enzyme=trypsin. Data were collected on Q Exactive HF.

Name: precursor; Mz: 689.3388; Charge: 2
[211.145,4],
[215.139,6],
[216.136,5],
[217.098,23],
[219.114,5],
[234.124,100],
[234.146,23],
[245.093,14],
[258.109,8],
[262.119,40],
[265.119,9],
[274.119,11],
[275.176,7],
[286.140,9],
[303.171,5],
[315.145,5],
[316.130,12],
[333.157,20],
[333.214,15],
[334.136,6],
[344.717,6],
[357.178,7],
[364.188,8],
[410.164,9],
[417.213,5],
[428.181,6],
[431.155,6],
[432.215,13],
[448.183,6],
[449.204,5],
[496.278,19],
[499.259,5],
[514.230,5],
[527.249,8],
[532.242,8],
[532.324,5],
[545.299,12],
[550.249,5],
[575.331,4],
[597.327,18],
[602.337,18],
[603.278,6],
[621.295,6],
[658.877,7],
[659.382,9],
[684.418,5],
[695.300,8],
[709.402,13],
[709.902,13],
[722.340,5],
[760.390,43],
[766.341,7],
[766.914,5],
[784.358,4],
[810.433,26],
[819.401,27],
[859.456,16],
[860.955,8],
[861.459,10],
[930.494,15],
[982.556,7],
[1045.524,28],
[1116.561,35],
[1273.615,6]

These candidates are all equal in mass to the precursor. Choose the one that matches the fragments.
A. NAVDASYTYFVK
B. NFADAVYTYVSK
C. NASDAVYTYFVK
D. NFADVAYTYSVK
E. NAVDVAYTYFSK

Answer B: NFADAVYTYVSK. Matching the b and y ions to the spectrum gives 0 for A, 12 for B, 0 for C, 10 for D and 2 for E.

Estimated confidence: 99%
Labelled peaks: y2-H2O 216.136, int. FA 219.114, a2 234.124, y2 234.146, b2-NH3 245.093, int. ADA 258.109, b2 262.119, int. YT 265.119, int. DAV 286.140, b3-H2O 315.145, b3-NH3 316.130, b3 333.157, y3 333.214, int. ADAV 357.178, int. VYT 364.188, int. YTY 428.181, b4-NH3 431.155, b4 448.183, int. DAVY 449.204, y4 496.278, int. VYTY 527.249, y5 597.327, y6 760.390, y7 859.456, y8 930.494, y9 1045.524, y10 1116.561